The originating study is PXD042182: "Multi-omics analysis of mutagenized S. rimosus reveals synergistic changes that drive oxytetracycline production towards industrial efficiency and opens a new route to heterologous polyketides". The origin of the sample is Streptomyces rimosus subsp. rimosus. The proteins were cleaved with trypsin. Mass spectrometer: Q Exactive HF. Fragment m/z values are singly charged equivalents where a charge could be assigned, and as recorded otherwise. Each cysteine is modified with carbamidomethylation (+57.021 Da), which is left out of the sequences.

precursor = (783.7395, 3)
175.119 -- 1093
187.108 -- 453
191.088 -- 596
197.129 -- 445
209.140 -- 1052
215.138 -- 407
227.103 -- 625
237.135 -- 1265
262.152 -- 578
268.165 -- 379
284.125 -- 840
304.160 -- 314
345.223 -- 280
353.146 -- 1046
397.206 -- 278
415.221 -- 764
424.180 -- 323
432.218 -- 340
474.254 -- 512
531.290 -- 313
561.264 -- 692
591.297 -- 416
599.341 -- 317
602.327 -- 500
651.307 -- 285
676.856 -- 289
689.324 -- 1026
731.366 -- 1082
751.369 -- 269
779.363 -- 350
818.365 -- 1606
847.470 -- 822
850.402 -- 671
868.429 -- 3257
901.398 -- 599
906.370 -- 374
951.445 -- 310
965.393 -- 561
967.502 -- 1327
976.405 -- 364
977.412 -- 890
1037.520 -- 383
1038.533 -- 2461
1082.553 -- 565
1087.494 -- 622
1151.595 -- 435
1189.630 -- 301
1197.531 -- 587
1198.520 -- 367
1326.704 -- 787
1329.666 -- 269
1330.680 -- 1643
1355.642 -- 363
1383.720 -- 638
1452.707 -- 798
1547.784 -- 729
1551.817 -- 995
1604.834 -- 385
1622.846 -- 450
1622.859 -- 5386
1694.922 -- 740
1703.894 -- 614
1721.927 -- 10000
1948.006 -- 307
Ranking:
1. ERPAHPAVLFAHGPAAVPEGSAAP	0.90
Modified residues: none
Formula: C106H161N31O30
Intensity explained: 38%
From protein: Sorbitol dehydrogenase (gutB1, A0ABY3ZH23)
Position in protein: 351-374
Order not fixed by the main ion series: E1-H5, P6-A11, P14-A15, P18-E19, G20-A22, A23-P24
Ion assignments: {"y2": 187.11, "int. PAV": 268.17, "int. PEG": 284.13, "int. AVPE": 397.21, "b5": 591.30, "b21-H2O++": 1037.52, "b11": 1189.63, "b12": 1326.70, "b13": 1383.72, "b15": 1551.82, "b16-H2O": 1604.83, "b16": 1622.86, "b17-H2O": 1703.89, "b17": 1721.93, "b19": 1948.01}